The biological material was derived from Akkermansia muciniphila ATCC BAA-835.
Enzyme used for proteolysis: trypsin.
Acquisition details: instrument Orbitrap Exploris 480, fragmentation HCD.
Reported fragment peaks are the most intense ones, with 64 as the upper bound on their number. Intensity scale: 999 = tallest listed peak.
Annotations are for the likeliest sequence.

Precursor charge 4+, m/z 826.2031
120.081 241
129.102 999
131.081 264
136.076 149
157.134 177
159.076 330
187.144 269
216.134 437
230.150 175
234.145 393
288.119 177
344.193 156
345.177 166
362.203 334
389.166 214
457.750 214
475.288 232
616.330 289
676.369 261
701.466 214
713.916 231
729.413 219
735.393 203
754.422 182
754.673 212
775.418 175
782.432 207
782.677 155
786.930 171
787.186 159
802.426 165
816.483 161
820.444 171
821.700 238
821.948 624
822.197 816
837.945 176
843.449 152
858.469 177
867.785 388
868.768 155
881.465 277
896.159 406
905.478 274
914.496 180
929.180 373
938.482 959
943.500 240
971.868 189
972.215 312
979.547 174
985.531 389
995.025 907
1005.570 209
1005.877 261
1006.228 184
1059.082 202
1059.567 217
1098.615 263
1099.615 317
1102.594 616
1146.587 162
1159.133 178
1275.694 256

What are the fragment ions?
[(234.145, "y2+"), (362.203, "y3+"), (475.288, "y4+"), (816.483, "y7+"), (979.547, "y8+"), (1275.694, "y12+"), (802.426, "y15++"), (837.945, "y16++"), (881.465, "y17++"), (938.482, "y18++"), (995.025, "y19++"), (1059.082, "y20++"), (1102.594, "y21++"), (735.393, "y21+++"), (1159.133, "y22++"), (820.444, "y24+++"), (858.469, "y25+++"), (896.159, "y26+++"), (929.180, "y27+++"), (971.868, "y28+++"), (1005.570, "y29+++"), (754.422, "y29++++"), (159.076, "b2+"), (288.119, "b3+"), (389.166, "b4+"), (616.330, "b6+"), (729.413, "b7+"), (843.449, "b8+"), (914.496, "b9+"), (457.750, "b9++"), (985.531, "b10+"), (1098.615, "b11+"), (713.916, "b14++"), (676.369, "b20+++"), (867.785, "b26+++"), (905.478, "b27+++"), (129.102, "y1-H2O+"), (216.134, "y2-H2O+"), (344.193, "y3-H2O+"), (345.177, "y3-NH3+"), (131.081, "a2+"), (821.700, "prec-H2O++++"), (821.948, "prec-NH3++++"), (230.150, "internal TK"), (136.076, "immonium Y"), (754.673, "y29++++ 13C"), (822.197, "prec-NH3++++ 13C"), (1099.615, "b11+ 13C")]

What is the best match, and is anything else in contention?
SAETKVINAAISKLNSAGRDPGAAYDLLIQSK [99%]